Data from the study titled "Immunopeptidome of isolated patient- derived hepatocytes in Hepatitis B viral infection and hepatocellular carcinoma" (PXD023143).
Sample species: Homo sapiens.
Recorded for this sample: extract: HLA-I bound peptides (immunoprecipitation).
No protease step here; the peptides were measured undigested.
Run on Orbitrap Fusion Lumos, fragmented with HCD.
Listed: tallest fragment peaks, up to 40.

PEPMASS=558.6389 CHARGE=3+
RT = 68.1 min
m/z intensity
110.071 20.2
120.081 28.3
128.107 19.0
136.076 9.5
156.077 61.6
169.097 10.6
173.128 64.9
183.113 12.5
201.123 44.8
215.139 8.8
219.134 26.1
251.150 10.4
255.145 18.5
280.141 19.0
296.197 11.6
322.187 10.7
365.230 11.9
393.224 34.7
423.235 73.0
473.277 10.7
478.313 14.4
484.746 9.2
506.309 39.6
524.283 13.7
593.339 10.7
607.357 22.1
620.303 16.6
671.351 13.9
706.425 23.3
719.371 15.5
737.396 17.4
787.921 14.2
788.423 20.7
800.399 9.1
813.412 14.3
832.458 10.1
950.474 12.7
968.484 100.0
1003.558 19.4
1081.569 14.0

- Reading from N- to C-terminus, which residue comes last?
  That is histidine (H).

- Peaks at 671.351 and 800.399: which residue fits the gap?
  Measured gap 129.048 versus residue mass 129.043: a match to glutamate (E).

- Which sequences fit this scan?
  VTLAAHLPAEFTPAVH (confidence 0.99)

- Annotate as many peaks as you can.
  y1 156.077, y2 255.145, y4 423.235, y5 524.283, y6 671.351, y7 800.399, y9 968.484, y9++ 484.746, y10 1081.569, y14++ 737.396, y15++ 787.921, b2 201.123, b6 593.339, b7 706.425, b10 1003.558, y9-H2O 950.474, b2-H2O 183.113, b3-H2O 296.197, a2 173.128, internal PA 169.097, internal TL 215.139, internal HL 251.150, internal AAH 280.141, internal AHL 322.187, internal LAAH 393.224, imm H 110.071, imm F 120.081, y15++ 13C 788.423

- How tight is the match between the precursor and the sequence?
  Theoretical m/z = 558.6385, thus error = +0.7 ppm.

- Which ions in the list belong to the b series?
  b2, b6, b7 and b10.

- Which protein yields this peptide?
  Hemoglobin subunit alpha (HBA1, P69905), residues 108 to 123.